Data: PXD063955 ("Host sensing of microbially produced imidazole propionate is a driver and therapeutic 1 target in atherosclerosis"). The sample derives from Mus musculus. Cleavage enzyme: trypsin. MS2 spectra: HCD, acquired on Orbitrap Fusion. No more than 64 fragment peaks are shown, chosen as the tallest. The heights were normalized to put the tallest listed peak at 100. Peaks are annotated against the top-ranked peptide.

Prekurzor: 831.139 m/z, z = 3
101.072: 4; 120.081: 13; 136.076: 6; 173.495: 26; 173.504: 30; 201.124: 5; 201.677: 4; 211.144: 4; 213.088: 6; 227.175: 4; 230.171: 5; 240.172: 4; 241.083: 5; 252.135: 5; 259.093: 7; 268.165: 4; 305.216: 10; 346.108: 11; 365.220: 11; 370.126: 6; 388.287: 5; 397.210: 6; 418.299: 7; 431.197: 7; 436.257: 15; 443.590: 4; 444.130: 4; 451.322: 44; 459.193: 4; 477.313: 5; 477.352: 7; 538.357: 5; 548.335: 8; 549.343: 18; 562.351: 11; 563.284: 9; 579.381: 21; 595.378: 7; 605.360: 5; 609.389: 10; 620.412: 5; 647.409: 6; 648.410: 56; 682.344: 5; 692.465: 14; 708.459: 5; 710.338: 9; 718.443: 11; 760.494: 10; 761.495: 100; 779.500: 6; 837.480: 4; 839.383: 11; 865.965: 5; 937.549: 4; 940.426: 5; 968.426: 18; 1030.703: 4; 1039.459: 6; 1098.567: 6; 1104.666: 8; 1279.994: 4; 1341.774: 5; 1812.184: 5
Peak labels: y1 451.32; y2 579.38; y3 692.47; y13(2+) 865.97; b1 436.26; b2 549.34; b3 648.41; b4 761.50; b10 1341.77; y2-NH3 562.35; a3 620.41; int LS 201.12; int IP 211.14; int EE-H2O 241.08; int PPG 252.14; int EE 259.09; int PGL 268.17; int IPPG 365.22; imm. Q 101.07; whole tag 305.22
Sequences that fit:
1. (tmtpro)-MLVIPPGLSEEEEALQK(tmtpro) (firm)
Modifications: a TMTpro tag on the N-terminus and a TMTpro tag on K17 | Molecular formula: C99[13C]14H189N21[15N]4O34S | Calculated mass: 2490.3901 Da | Explained intensity: 51% | Bonds covered: 8 of 16 | Protein: Negative elongation factor E (Nelfe, P19426) | Location: 1-17